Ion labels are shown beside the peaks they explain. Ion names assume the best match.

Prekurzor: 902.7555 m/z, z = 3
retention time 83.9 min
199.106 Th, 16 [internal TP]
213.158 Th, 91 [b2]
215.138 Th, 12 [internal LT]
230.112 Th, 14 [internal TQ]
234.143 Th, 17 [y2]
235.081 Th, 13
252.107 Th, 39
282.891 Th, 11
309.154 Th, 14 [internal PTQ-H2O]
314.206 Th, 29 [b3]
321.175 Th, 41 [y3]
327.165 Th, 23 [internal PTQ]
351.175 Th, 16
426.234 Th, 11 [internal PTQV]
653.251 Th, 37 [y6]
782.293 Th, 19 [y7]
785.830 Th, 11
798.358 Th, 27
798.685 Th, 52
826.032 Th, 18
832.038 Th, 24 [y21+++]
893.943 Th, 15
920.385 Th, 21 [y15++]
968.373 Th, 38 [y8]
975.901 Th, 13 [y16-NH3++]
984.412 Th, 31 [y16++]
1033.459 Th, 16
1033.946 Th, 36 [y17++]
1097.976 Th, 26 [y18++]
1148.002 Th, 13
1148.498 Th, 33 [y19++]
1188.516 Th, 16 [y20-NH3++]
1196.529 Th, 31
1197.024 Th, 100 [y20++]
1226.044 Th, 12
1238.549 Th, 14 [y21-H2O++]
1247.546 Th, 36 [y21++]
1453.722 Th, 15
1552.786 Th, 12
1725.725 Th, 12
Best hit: VLTPTQVQN[+0.9840]RPTC[+57.0215]IEWEGC[+57.0215]DSSK
Assignment confidence: 80%
Observed mass: 2705.245 Da

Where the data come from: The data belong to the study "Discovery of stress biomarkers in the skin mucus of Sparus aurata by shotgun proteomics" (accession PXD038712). The sample was obtained from Sparus aurata. Experimental condition: material: skin mucus; treatment: hypoxia. Proteins were digested with trypsin. Instrument of acquisition: Q Exactive.